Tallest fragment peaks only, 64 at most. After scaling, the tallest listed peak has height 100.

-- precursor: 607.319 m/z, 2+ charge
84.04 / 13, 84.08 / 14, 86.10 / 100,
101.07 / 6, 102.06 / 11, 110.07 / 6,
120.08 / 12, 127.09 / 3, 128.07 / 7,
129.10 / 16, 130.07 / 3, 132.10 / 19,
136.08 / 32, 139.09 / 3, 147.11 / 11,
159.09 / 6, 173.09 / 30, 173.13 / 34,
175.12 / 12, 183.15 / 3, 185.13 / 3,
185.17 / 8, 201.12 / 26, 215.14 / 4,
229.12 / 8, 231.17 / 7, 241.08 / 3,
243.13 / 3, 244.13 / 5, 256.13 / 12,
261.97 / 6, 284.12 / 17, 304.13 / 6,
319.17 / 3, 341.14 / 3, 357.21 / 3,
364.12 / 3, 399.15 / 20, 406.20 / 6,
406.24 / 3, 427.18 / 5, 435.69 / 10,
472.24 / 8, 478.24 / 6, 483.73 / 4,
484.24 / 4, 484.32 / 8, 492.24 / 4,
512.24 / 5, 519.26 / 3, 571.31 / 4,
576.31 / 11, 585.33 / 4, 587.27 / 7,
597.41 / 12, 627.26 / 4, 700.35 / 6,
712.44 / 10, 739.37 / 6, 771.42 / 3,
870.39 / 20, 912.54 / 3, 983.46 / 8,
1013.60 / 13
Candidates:
  (+26.02)-EQDIDKDLVI [90%]
Share of listed intensity explained: 46% | Cleavages seen: 7 of 9 | Protein: SPARC (SPARC, A0A8I3MWF4) | Location: 313-322 | Observed mass: 1212.623 Da
Peaks accounted for:
132.10 y1
231.17 y2
284.12 b2
399.15 b3
512.24 b4
627.26 b5
870.39 b7
435.69 b7^2+
983.46 b8
492.24 b8^2+
427.18 b7-NH3^2+
483.73 b8-NH3^2+
128.07 a1
256.13 a2
484.24 a4
357.21 IDK internal
472.24 DIDK internal
84.04 imm(E-H2O)
84.08 imm(K-NH3)
86.10 imm(L/I)
101.07 imm(Q)
102.06 imm(E)

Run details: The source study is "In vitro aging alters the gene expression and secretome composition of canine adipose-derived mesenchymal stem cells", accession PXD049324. The sample comes from Canis lupus familiaris. The sample: strain: adipose-derived mesenchymal stem cells; material: secretome (conditioned culture medium); health: healthy donor; medium: serum-free DMEM low glucose, 48 h; extract: TCA/deoxycholate protein precipitation, trypsin digest. Protease: trypsin. Instrument = Q Exactive Plus.